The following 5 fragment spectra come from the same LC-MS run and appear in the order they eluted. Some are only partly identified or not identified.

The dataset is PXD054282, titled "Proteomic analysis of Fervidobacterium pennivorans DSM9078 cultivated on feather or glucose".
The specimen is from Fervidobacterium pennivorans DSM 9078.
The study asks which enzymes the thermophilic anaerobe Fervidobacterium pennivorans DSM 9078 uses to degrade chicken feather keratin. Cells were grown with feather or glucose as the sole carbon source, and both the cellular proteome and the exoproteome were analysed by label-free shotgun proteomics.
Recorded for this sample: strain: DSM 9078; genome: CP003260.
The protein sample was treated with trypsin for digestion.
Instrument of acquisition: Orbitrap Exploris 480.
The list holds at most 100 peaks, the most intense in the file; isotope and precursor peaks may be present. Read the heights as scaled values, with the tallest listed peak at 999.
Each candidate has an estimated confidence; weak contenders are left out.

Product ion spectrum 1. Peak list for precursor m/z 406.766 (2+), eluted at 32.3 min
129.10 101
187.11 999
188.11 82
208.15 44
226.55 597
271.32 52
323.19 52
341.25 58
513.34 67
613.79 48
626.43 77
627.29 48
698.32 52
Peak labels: none
Candidate: not identified
Neutral mass: 811.517 Da

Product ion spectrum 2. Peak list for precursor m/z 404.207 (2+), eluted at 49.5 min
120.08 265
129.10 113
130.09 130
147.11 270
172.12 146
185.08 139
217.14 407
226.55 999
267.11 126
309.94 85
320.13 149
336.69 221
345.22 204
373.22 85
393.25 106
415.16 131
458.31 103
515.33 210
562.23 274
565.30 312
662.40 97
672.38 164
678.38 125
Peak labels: none
Candidate: unknown
Neutral mass: 806.399 Da

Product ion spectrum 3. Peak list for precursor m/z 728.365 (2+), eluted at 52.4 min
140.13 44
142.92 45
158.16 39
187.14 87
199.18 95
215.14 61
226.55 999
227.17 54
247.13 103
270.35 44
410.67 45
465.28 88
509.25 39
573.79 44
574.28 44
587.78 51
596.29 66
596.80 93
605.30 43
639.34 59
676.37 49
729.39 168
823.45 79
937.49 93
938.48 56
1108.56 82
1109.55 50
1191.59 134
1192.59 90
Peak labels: none
Candidate: not identified
Neutral mass: 1454.715 Da

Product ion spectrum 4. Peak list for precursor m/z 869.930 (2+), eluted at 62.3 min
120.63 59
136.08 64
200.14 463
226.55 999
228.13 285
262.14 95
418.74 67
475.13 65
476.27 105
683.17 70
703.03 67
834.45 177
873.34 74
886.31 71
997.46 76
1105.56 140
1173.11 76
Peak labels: 136.08 = Y immonium, 200.14 = a2, 228.13 = b2, 262.14 = y2, 476.27 = y4, 834.45 = y8, 1105.56 = y11
Candidate: NIENYDGVTGSITIDK (prob. 90%)
Neutral mass: 1737.845 Da

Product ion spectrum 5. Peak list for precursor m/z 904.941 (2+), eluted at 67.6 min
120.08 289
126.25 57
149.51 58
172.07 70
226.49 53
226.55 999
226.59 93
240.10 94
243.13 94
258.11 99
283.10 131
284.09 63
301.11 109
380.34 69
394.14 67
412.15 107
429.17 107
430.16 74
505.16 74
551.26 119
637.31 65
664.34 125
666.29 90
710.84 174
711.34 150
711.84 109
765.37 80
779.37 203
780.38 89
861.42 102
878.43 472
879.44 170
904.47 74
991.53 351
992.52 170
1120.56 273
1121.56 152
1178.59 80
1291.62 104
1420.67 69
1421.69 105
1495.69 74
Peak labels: 120.08 = F immonium, 243.13 = b2, 637.31 = y5, 1495.69 = y13
Candidate: LEAELGNM(ox)QGLVEDFK (prob. 45%)
Neutral mass: 1807.867 Da